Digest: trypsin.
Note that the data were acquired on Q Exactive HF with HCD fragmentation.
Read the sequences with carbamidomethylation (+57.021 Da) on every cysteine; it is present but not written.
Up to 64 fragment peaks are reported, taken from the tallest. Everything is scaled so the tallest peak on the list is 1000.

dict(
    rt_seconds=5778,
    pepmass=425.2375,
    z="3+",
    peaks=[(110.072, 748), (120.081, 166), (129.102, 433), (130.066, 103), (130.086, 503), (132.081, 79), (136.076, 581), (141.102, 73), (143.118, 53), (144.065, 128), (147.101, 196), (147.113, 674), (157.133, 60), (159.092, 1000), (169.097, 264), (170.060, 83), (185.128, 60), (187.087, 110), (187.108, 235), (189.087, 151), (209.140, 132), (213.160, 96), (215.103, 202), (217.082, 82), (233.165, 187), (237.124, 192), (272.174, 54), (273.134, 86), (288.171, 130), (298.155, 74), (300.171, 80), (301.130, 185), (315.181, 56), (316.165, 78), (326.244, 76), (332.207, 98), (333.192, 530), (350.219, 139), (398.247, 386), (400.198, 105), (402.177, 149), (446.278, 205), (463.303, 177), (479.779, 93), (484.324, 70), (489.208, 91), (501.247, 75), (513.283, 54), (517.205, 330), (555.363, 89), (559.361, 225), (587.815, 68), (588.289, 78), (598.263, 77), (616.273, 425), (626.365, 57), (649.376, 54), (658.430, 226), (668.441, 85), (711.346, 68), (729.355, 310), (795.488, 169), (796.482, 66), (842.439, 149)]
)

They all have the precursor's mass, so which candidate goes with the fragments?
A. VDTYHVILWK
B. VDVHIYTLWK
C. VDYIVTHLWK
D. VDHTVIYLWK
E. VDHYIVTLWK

A; VDTYHVILWK. Count of matched b and y ions: 11 for A, 5 for B, 5 for C, 5 for D and 5 for E.

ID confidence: near certain
Peak assignments:
159.09 → imm W
110.07 → imm H
147.11 → y1+
136.08 → imm Y
333.19 → y2+
130.09 → y1-NH3+
129.10 → y1-H2O+
616.27 → b5+
398.25 → y6++
517.21 → int(DTYH)
187.11 → a2+
658.43 → y5+
559.36 → y4+
446.28 → y3+
215.10 → b2+
301.13 → int(YH)
463.30 → int(HVIL)
795.49 → y6+
189.09 → int(DT-CO)
402.18 → int(TYH)
350.22 → int(HVI)
400.20 → int(YHV)
213.16 → int(VI)
479.78 → y7++
273.13 → int(YH-CO)
217.08 → int(DT)
300.17 → int(LW)
316.17 → y2-NH3+
598.26 → b5-H2O+
326.24 → int(VIL)
501.25 → int(TYHV)
587.82 → y9++
315.18 → y2-H2O+
513.28 → int(YHVI)
272.17 → int(LW-CO)